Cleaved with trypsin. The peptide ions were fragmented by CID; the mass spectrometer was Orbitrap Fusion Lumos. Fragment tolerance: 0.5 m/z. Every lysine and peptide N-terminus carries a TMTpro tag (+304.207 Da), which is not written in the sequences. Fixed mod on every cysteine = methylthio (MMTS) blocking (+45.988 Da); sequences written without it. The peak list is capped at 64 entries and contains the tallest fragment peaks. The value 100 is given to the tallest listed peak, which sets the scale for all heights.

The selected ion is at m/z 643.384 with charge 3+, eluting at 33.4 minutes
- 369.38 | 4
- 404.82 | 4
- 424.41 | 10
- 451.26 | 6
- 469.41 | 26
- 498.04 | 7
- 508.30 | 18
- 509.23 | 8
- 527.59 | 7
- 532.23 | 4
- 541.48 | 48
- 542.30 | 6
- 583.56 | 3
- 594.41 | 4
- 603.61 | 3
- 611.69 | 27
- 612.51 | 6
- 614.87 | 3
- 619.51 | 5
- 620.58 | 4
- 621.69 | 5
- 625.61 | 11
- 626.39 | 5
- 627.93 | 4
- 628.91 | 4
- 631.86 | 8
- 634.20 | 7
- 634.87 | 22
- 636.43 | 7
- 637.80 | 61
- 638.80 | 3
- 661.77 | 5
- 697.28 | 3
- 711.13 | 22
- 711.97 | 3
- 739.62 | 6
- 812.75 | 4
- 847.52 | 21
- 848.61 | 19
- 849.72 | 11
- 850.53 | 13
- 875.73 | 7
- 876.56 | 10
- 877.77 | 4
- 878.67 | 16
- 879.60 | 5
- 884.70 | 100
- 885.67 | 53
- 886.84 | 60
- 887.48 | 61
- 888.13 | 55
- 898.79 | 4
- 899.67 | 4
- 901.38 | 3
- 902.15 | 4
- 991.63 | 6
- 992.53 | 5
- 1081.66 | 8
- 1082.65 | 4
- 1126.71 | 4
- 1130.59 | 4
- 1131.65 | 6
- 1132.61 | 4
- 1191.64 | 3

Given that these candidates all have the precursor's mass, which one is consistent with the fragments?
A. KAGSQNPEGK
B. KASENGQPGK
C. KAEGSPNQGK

Choose C, KAEGSPNQGK.

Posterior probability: 0.99
Peaks accounted for:
ion	m/z
y5++	424.41
y1+	451.26
b3++	469.41
y2+	508.30
y2+ isotope	509.23
b5++	541.48
y3+	636.43
b8++	711.13
b9++	739.62
y5+	847.52
y7+	991.63
b5+	1081.66
b5+ isotope	1082.65
y9+	1191.64